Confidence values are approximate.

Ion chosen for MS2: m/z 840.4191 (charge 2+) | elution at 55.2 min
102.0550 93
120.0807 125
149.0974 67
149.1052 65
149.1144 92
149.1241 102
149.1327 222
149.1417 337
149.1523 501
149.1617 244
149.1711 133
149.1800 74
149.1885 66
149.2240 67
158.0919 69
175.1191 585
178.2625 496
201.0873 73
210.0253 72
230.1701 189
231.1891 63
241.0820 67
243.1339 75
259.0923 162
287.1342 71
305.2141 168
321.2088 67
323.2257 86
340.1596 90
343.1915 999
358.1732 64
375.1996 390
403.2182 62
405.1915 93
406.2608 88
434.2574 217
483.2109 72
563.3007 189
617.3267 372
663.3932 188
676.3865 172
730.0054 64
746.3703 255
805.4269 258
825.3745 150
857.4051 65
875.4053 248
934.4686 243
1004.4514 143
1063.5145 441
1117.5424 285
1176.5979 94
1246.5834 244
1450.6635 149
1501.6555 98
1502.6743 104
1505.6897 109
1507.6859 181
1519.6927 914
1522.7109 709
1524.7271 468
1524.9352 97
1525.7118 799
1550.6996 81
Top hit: [TMTpro]-EELEEELEAER (50%) / [TMTpro]-EELEEEIEAER (50%)
The sequence fits with Ile and with Leu.
Annotated peaks (best match): y1 = 175.1191, b6 = 1063.5145, y3 = 375.1996, y5 = 617.3267, y9 = 1117.5424, b4 = 805.4269, y6 = 746.3703, y7 = 875.4053, y10 = 1246.5834, b5 = 934.4686, b1 = 434.2574, b2 = 563.3007, b3 = 676.3865, intact tag = 305.2141, y8 = 1004.4514, b7 = 1176.5979, imm(E) = 102.0550, a1 = 406.2608, y2-NH3 = 287.1342, y1-NH3 = 158.0919, y7-H2O = 857.4051, y3-NH3 = 358.1732

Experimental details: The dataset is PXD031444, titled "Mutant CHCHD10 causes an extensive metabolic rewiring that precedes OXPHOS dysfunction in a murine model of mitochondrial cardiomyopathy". The sample material stems from Mus musculus. Sample details: material: heart. Protein cleavage by trypsin. Instrument: Orbitrap Fusion Lumos, HCD.